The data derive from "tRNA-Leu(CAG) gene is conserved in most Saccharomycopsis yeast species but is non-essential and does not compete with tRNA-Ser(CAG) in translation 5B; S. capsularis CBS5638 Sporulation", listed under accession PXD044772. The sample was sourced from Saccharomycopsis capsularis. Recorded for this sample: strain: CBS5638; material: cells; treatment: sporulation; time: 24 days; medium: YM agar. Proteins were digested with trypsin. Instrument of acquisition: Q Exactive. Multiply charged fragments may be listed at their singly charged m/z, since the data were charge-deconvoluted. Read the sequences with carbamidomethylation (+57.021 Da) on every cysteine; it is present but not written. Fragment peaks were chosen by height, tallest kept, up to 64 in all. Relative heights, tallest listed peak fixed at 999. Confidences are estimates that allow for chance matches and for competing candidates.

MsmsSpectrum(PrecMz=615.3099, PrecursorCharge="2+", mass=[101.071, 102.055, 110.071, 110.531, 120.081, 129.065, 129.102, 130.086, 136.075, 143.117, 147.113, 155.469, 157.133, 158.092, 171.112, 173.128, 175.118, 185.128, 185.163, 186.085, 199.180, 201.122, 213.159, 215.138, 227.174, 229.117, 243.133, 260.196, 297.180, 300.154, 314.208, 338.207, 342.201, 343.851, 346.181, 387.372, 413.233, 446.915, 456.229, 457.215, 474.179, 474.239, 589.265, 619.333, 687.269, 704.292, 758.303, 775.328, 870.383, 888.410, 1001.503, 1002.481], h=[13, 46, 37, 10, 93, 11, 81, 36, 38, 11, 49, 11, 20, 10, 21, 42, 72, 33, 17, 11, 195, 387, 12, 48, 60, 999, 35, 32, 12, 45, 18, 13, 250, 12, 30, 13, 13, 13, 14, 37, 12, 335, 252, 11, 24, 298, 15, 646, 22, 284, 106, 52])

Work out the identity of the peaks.
- y1, 175.118
- y3, 346.181
- y4, 474.239
- y5, 589.265
- y6, 704.292
- y7, 775.328
- y8, 888.410
- y9, 1001.503
- b2, 229.117
- b3, 342.201
- y1-17, 158.092
- y4-18, 456.229
- y4-17, 457.215
- y6-17, 687.269
- y7-17, 758.303
- a2, 201.122
- a3, 314.208
- int. IA-28, 157.133
- int. IA, 185.128
- int. QG, 186.085
- int. II-28, 199.180
- int. EI-28, 215.138
- int. II, 227.174
- int. EI, 243.133
- int. IAN[+0.9840], 300.154
- imm(Q), 101.071
- imm(E), 102.055

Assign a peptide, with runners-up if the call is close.
VEIIAN[+0.9840]DQGNR, probability 85% / VEILAN[+0.9840]DQGNR, probability 15%

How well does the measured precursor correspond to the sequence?
The mass error is +0.4 ppm, as the calculated m/z is 615.3097.